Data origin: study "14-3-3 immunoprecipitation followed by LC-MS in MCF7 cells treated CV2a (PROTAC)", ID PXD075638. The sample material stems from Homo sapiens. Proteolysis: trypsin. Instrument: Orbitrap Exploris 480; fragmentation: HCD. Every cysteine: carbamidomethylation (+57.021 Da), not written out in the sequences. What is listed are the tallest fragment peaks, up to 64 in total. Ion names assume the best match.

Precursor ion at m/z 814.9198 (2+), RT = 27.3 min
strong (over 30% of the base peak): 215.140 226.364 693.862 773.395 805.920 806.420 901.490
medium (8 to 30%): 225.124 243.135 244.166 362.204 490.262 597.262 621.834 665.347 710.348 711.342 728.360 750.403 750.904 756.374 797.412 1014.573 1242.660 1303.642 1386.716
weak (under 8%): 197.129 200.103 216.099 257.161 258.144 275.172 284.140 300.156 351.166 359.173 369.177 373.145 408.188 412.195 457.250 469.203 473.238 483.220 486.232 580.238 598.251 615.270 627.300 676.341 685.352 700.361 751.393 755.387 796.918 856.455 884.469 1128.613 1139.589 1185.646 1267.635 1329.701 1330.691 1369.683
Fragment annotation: y(6) 773.395; precursor-NH3²⁺ 806.420; precursor-H2O²⁺ 805.920; a(2) 215.140; y(7) 901.490; y(13)²⁺ 693.862; y(3) 362.204; b(8)-H2O 710.348; y(13) 1386.716; y(11) 1242.660; b(2)-H2O 225.124; b(8) 728.360; y(12)²⁺ 665.347; b(7)-H2O 597.262; y(14)²⁺ iso1 750.904; y(14)²⁺ 750.403; y(6)-NH3 756.374; y(8) 1014.573; y(4) 490.262; b(2) 243.135; y(11)²⁺ 621.834; y(2)-NH3 258.144; y(2) 275.172; b(7) 615.270; y(6)-H2O 755.387; y(5) 676.341; b(7)-NH3 598.251; y(10) 1185.646; b(9) 856.455; b(6)-H2O 483.220; b(4)-H2O 369.177; y(2)-H2O 257.161; b(12) 1267.635; b(11) 1139.589; y(9) 1128.613; y(13)-NH3²⁺ 685.352; a(8) 700.361; y(13)-NH3 1369.683; y(4)-NH3 473.238; y(7)-NH3 884.469; y(12) 1329.701; int QS 216.099; int PW 284.140; b(3) 300.156
Match: ELGSGGNIKPWQSQK, probability 99%
PTMs: none | Molecular formula: C71H113N21O23 | Backbone bonds with an ion: 13 of 14 | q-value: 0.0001 | From protein: Protein TANC2 (TANC2, Q9HCD6) | Position in protein: 204-218 | Species: Homo sapiens